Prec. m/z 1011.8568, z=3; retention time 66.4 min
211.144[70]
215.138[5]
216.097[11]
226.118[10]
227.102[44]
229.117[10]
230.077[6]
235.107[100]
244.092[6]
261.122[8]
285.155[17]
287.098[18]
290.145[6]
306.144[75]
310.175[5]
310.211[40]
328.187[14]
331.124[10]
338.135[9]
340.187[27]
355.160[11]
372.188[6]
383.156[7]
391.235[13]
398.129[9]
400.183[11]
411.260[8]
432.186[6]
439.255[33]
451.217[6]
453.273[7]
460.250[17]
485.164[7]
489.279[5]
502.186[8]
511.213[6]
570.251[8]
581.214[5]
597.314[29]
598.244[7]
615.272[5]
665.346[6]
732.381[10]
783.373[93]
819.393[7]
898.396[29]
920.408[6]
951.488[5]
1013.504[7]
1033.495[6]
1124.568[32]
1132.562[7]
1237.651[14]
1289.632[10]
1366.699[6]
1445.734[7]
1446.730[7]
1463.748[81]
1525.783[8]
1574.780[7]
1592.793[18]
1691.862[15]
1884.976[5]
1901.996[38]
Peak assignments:
ion	m/z
internal PI	211.144
internal SQ	216.097
internal EP	227.102
internal VE	229.117
internal DN	230.077
b2	235.107
internal QD	244.092
internal NGL	285.155
internal DNG	287.098
y2	290.145
b3	306.144
internal LVP	310.211
internal SQD	331.124
internal PEI	340.187
internal DNGL	400.183
internal PIVE	439.255
internal PEIL	453.273
y4	460.250
y5	597.314
internal PIVEPE	665.346
y13^2+	732.381
y7	783.373
y8	898.396
b9	920.408
b10	1033.495
y10	1124.568
b11	1132.562
y11	1237.651
y12	1366.699
y13-H2O	1445.734
y13-NH3	1446.730
y13	1463.748
y14-H2O	1574.780
y14	1592.793
y15	1691.862
y17-NH3	1884.976
y17	1901.996
Match: YAAISQDNGLVPIVEPEILLDGEHGIDR, probability 99%
Chemical formula: C134H213N35O45 | Calculated monoisotopic mass: 3032.5455 Da | Matched intensity: 82% | Cleavages seen: 16 of 27 | Neutral mass: 3032.549 Da | Residues the ladder does not order: Y1-A2, I4-G9, P12-I13, G22-E23, G25-I26, D27-R28

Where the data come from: Proteins were proteolysed with trypsin. The peptide ions were fragmented by HCD.